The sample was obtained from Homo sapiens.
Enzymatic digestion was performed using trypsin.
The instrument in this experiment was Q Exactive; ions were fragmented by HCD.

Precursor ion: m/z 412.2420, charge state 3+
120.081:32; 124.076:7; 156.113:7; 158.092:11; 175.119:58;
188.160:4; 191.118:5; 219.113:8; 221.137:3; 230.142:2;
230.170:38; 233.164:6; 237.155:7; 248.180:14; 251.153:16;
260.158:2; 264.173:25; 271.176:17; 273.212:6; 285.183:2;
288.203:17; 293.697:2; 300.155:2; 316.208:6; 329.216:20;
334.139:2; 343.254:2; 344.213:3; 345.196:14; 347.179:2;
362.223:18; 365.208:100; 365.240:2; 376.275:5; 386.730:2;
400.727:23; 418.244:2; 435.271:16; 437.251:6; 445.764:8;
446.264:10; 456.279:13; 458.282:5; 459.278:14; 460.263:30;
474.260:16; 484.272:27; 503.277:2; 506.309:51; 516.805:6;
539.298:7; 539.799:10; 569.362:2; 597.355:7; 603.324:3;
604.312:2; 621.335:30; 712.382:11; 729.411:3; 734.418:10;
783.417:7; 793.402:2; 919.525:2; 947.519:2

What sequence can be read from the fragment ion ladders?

Taking the precursor at m/z 412.2420 with its charge of 3+, we get a neutral mass of 1233.704 Da.

Here is the y series, read from the C-terminus and starting from water plus a proton (19.018):
y1 175.119: +156.101 = R
y2 288.203: +113.084 = L/I
y3 435.271: +147.068 = F
y4 506.309: +71.038 = A
y5 621.335: +115.026 = D
y6 734.418: +113.083 = L/I
Intact peptide (MH+) less the final y ion: 500.29 = a mass that would fit D + R, after taking off the terminal +229.16

In the b series, reading runs from the N-terminus and begins at a proton (1.007):
b1 345.196: +344.189 = D with the terminal +229.16
b? 729.411: +384.215 = unidentified residues
b? 947.519: +218.108 = a mass that would fit A + F
From the end of the b ladder to the whole peptide (MH+, less water): 269.18 = a mass that would fit L/I + R

From b 345.196, y 734.418 and the neutral mass: 156.10 = R

The assignment is (tmt)-DRIDAFLR, and calculation gives its mass as 1233.703 Da. The ladders do not distinguish L from I.

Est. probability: 0.99
Annotated peaks: 120.081 -> imm(F); 158.092 -> y1-NH3; 175.119 -> y1; 191.118 -> int. AF-CO; 219.113 -> int. AF; 230.170 -> tag ion; 251.153 -> b2(2+); 271.176 -> y2-NH3; 288.203 -> y2; 300.155 -> int. IDA; 334.139 -> int. DAF; 345.196 -> b1; 365.208 -> b4(2+); 400.727 -> b5(2+); 418.244 -> y3-NH3; 435.271 -> y3; 437.251 -> y7-NH3(2+); 445.764 -> y7(2+); 474.260 -> b6(2+); 484.272 -> b2-NH3; 506.309 -> y4; 597.355 -> b3-NH3; 603.324 -> y5-H2O; 604.312 -> y5-NH3; 621.335 -> y5; 712.382 -> b4-NH3; 729.411 -> b4; 734.418 -> y6; 783.417 -> b5-NH3; 919.525 -> a6; 947.519 -> b6